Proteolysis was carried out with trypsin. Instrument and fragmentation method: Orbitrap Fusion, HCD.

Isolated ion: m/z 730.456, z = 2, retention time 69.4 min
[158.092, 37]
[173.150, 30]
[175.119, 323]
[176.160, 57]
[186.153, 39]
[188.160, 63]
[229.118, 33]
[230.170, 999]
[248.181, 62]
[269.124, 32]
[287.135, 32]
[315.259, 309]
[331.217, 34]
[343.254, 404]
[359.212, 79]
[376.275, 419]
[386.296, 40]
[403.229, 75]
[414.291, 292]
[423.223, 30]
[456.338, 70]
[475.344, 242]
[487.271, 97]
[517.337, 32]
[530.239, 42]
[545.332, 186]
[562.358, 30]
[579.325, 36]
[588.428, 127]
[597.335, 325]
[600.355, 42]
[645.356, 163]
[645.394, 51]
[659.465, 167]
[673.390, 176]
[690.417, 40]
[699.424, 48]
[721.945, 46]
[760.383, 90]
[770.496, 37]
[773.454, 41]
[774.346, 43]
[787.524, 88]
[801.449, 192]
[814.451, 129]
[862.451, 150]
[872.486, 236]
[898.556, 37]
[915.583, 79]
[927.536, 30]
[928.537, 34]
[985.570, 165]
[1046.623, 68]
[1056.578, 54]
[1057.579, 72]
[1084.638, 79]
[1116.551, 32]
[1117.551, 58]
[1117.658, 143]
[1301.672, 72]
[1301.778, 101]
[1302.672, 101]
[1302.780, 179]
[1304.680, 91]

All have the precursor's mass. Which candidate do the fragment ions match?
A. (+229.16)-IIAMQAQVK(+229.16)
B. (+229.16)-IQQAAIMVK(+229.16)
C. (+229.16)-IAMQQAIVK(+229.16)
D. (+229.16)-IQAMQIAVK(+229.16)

Option C, (+229.16)-IAMQQAIVK(+229.16). The b and y ion matches total 7 for A, 6 for B, 16 for C and 10 for D.

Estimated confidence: 99%
Annotation: 230.170 -> tag ion, 315.259 -> a1, 343.254 -> b1, 376.275 -> y1, 386.296 -> a2, 414.291 -> b2, 475.344 -> y2, 517.337 -> a3, 545.332 -> b3, 588.428 -> y3, 645.394 -> a4, 659.465 -> y4, 673.390 -> b4, 721.945 -> parent-NH3^2, 770.496 -> y5-NH3, 773.454 -> a5, 787.524 -> y5, 801.449 -> b5, 872.486 -> b6, 898.556 -> y6-NH3, 915.583 -> y6, 985.570 -> b7, 1046.623 -> y7, 1084.638 -> b8, 1117.658 -> y8
Probable co-eluting peptide: (+229.16)-LLQDDLEVER, charge 2, m/z 729.90; its peaks: 175.119 -> y1, 403.229 -> y3, 456.338 -> b2, 645.356 -> y5, 699.424 -> b4, 760.383 -> y6, 814.451 -> b5, 927.536 -> b6, 1056.578 -> b7, 1116.551 -> y9